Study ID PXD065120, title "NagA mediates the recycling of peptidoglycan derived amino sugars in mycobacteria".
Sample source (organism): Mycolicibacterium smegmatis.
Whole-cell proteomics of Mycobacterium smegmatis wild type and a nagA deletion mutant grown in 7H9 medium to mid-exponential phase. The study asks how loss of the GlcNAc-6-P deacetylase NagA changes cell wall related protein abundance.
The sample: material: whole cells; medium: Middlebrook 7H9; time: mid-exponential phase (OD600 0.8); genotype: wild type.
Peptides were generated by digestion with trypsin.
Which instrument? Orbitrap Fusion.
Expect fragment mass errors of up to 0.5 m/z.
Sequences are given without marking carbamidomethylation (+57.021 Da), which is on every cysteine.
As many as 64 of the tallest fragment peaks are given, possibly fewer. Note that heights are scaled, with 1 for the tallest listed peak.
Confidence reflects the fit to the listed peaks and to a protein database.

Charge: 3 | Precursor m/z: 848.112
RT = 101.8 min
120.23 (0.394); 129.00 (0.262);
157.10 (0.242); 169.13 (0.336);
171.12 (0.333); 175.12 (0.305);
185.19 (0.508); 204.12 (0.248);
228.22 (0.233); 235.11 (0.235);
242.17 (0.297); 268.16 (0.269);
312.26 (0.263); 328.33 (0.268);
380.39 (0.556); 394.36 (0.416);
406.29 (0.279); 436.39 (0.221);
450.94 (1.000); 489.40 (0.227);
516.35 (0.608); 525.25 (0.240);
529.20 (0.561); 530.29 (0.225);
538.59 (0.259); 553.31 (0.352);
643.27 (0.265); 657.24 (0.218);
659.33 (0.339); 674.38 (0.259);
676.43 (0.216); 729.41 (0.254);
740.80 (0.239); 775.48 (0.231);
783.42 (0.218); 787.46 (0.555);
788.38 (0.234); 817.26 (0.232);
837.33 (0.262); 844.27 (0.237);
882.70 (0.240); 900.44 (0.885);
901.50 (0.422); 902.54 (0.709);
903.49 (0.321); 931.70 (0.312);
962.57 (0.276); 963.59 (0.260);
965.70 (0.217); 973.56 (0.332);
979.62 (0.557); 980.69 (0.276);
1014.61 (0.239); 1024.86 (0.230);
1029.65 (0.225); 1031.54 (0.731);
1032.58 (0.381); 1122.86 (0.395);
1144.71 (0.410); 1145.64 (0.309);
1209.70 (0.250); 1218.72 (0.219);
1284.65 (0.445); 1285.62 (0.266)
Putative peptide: LADPVAAWPHSIPTLAGADAVAGWR - 90%
Modifications: none
Theoretical neutral mass: 2541.3128 Da
Explained intensity: 18%
Cleavages seen: 7 of 24
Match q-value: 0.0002
Residues the ladder does not order: L1-A2, D3-I12, P13-L15, G17-D19, A20-V21, A22-W24
Fragment assignments:
y9 902.54
b2 185.19
y13 1284.65
y6 659.33
y10 973.56
y9 isotope 903.49
y1 175.12
y13 isotope 1285.62
y13^2+ 643.27
a2 or y1-H2O 157.10
y4 489.40